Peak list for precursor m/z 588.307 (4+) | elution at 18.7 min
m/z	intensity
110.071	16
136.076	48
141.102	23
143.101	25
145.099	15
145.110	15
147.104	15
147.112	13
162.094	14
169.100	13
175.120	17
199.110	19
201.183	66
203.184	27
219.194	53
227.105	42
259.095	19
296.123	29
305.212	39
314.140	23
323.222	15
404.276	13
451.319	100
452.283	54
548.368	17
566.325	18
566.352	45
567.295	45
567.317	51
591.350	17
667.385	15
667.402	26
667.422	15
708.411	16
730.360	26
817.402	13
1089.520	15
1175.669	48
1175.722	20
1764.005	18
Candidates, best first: {"[iTRAQ8plex]-FN[Deamidated]YSSGQPAPESITDK[iTRAQ8plex]": 0.95}
Modifications: an iTRAQ 8-plex tag on the N-terminus, deamidation on N2 and an iTRAQ 8-plex tag on K16
Chemical formula: C90[13C]14H160N24[15N]2O35
Share of listed intensity explained: 36%
Backbone bonds with an ion: 8 of 15
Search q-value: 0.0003
Stretches of unproven order: S5-Q7, P8-I13
Fragment matches: 136.076 -> imm Y, 305.212 -> intact tag, 451.319 -> y1, 452.283 -> b1, 566.352 -> y2, 567.317 -> b2, 667.385 -> y3, 730.360 -> b3, 817.402 -> b4, 1089.520 -> b7

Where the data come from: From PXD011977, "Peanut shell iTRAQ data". The sample material stems from Arachis hypogaea. Sample details: run type: fraction series; material: shell; extract: high-pH reversed-phase peptide fraction; itraq channels: mixed treatment conditions. Proteolytic enzyme: trypsin. Instrument of acquisition: TripleTOF 5600.